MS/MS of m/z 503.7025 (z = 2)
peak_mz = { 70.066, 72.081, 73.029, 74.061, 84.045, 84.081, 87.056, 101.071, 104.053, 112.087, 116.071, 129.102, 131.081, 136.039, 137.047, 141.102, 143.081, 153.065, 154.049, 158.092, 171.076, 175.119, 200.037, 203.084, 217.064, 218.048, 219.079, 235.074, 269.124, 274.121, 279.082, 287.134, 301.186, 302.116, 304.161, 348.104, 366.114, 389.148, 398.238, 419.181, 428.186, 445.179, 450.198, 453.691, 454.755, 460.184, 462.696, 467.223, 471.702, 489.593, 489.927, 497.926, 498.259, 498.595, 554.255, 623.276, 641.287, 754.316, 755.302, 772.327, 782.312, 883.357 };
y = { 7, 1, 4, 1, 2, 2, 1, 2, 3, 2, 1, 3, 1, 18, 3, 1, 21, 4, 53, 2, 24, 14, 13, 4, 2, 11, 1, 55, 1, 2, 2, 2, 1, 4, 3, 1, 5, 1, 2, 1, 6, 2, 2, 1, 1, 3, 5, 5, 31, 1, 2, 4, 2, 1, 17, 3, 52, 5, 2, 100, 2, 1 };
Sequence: SM(+15.99)MSSYER [near certain, 99%]
Precursor error: +0.9 ppm | Intensity explained: 66% | Cleavages seen: 7 of 7 | Stretches of unproven order: none
What each peak is: 772.327 [y6]; 235.074 [b2]; 641.287 [y5]; 471.702 [prec-CH4SO²⁺]; 171.076 [b2-CH4SO]; 554.255 [y4]; 175.119 [y1]; 428.186 [y7-CH4SO²⁺]; 754.316 [y6-H2O]; 467.223 [y3]; 366.114 [b3]; 302.116 [b3-CH4SO]; 104.053 [immonium M]; 623.276 [y5-H2O]; 460.184 [y7²⁺]; 304.161 [y2]; 287.134 [y2-NH3]; 217.064 [b2-H2O]; 755.302 [y6-NH3]; 112.087 [immonium R-NH3]; 84.045 [immonium E-H2O]; 158.092 [y1-NH3]; 450.198 [y3-NH3]; 279.082 [M(+15.99)M internal]; 348.104 [b3-H2O]; 389.148 [b4-CH4SO]; 219.079 [MS internal]

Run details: The sample is from Homo sapiens. Sample conditions: strain: HEK293T; material: cells. Protein digestion was performed with trypsin. Fragmentation technique: HCD.